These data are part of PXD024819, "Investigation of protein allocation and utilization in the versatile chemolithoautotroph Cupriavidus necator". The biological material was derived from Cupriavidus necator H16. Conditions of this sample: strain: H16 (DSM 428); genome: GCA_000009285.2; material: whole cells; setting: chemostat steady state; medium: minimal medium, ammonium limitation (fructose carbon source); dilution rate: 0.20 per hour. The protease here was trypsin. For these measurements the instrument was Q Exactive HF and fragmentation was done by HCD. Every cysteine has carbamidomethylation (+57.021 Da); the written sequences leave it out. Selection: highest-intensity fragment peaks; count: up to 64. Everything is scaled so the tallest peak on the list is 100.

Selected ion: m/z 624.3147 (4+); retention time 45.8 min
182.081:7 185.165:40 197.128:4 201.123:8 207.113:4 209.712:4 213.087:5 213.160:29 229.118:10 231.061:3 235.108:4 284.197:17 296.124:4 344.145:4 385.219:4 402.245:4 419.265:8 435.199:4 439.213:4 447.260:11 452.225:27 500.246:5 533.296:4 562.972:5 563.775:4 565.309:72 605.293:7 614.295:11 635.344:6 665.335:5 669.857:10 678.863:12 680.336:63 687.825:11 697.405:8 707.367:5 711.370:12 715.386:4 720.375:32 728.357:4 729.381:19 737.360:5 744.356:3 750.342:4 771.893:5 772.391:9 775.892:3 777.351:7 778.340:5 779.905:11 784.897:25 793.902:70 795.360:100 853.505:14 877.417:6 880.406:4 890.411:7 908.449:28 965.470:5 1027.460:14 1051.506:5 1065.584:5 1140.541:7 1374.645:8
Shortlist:
- IVAYLHRPDFGSTELDDLRNY | secure
PTMs: none | Monoisotopic mass: 2493.2288 Da | Explained intensity: 80% | Cleavages seen: 16 of 20 | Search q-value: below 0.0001 | From protein: Dehydrogenase, related to short-chain alcohol dehydrogenases (H16_A1168, Q0KCG2) | Position in protein: 232-252 | Organism: Cupriavidus necator | Observed mass: 2493.230 Da | Stretches of unproven order: I1-V2, L5-H6, P8-D9, F10-G11
Peak identities: 182.081 -> y1, 185.165 -> a2, 201.123 -> internal LD-CO, 207.113 -> internal AY-CO, 213.087 -> internal PD, 213.160 -> b2, 229.118 -> internal LD, 231.061 -> internal DD, 235.108 -> internal AY, 284.197 -> b3, 296.124 -> y2, 344.145 -> internal LDD, 385.219 -> internal DLR, 419.265 -> a4, 435.199 -> y3-NH3, 447.260 -> b4, 452.225 -> y3, 500.246 -> internal DDLR, 533.296 -> b9^2, 565.309 -> y4, 635.344 -> b11^2, 669.857 -> b12-H2O^2, 678.863 -> b12^2, 680.336 -> y5, 697.405 -> b6, 720.375 -> b13-H2O^2, 729.381 -> b13^2, 777.351 -> y6-H2O, 778.340 -> y6-NH3, 784.897 -> b14-H2O^2, 793.902 -> b14^2, 795.360 -> y6, 853.505 -> b7, 890.411 -> y15-H2O^2, 908.449 -> y7, 965.470 -> b17^2, 1065.584 -> b9